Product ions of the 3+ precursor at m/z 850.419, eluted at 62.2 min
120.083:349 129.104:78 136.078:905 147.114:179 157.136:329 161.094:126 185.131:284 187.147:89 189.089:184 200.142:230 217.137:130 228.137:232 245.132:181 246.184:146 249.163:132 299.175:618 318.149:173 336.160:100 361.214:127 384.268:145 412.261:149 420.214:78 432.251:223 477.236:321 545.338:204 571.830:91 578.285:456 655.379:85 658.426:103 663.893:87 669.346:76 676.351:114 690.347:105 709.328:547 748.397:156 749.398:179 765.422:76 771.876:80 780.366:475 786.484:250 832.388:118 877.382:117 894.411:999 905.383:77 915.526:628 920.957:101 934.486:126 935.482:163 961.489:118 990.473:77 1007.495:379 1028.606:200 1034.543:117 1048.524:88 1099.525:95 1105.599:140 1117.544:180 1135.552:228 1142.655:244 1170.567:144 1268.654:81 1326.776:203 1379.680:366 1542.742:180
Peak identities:
| m/z | ion |
|---|---|
| 147.114 | y1 +K |
| 420.214 | y4 +GSE |
| 477.236 | y5 +G |
| 578.285 | y6 +T |
| 709.328 | y7 +M |
| 780.366 | y8 +A |
| 894.411 | y9 +N |
| 1007.495 | y10 +I |
| 1170.567 | y11 +Y |
| 189.089 | b2 +TS |
| 336.160 | b3 +F |
| 961.489 | b8 |
| 1048.524 | b9 +S |
| 1135.552 | b10 +S |
| 1379.680 | b12 +PF |
| 690.347 | b12++ |
| 1542.742 | b13 +Y |
| 771.876 | b13++ |
| 920.957 | b16++ +INA |
| 129.104 | y1-H2O |
| 877.382 | y9-NH3 |
| 990.473 | y10-NH3 |
| 318.149 | b3-H2O |
| 1117.544 | b10-H2O |
| 161.094 | a2 |
| 200.142 | internal IN-CO |
| 217.137 | internal PF-CO |
| 228.137 | internal IN |
| 245.132 | internal PF |
| 299.175 | internal INA |
| 120.083 | immonium F |
| 136.078 | immonium Y |
Matches:
- TSFLDFHLSSPFYINAMTGGSEK (confidence 99%)
PTMs: none | Elemental formula: C116H169N27O36S | Calculated monoisotopic mass: 2548.1944 Da | Intensity explained: 62% | Cleavages seen: 14 of 22 | Protein's organism: Carnobacterium divergens

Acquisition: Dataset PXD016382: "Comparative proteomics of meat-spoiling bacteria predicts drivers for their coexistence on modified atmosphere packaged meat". Conditions of this sample: material: bacterial cells; medium: meat simulation medium; time: exponential growth phase. Digestion protease: trypsin. The instrument in this experiment was Q Exactive HF-X; ions were fragmented by HCD.